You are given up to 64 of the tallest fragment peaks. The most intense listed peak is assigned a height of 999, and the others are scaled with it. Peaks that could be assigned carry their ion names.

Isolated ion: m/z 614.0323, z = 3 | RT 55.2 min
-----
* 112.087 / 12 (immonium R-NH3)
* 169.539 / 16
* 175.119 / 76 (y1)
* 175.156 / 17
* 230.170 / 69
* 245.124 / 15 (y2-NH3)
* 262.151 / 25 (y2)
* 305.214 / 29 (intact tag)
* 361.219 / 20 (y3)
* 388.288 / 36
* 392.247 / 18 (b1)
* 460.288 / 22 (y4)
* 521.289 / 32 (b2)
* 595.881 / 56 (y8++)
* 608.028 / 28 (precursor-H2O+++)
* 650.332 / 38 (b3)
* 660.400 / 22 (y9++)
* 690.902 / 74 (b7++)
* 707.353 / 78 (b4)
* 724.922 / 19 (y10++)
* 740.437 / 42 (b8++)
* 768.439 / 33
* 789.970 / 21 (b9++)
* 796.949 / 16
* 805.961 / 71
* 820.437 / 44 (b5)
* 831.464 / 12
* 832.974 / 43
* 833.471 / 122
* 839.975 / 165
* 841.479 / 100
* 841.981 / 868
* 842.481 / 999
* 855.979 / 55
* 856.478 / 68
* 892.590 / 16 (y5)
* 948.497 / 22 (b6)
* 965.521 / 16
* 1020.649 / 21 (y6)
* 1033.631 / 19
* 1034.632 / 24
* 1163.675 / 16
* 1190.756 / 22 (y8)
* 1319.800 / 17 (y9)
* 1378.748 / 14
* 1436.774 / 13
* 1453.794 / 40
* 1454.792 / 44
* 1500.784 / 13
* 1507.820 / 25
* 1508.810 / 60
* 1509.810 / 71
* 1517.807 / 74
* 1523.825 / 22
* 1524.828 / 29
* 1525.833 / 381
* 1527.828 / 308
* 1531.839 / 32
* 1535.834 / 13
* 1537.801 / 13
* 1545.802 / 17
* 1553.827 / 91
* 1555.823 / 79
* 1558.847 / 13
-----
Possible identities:
* (tmtpro)-SEEGLQK(tmtpro)VVSR | 0.99
Modified residues: a TMTpro tag on the N-terminus and a TMTpro tag on K7 | Elemental formula: C67[13C]14H140N18[15N]4O25 | Matched intensity: 16% | Cleavages seen: 10 of 10 | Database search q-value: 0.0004 | Measured neutral mass: 1839.075 Da

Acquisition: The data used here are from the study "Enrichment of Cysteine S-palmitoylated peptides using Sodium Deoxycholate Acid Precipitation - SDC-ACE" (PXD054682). Species in the dataset: Acyrthosiphon pisum and Mus musculus. Recorded for this sample: material: tissue membrane protein fraction (pooled TMT mix of six tissues); tmt channels: kidney, heart, brain, liver, brown adipose tissue, white adipose tissue (2 replicates each), tissue mixture; extract: SDC-ACE enriched de-palmitoylated peptides; method: TMTpro labelling, high pH RP fractionation, Orbitrap Exploris 480, HCD; fraction: high pH fraction 04. Digestion was done with trypsin. The data were collected using HCD fragmentation.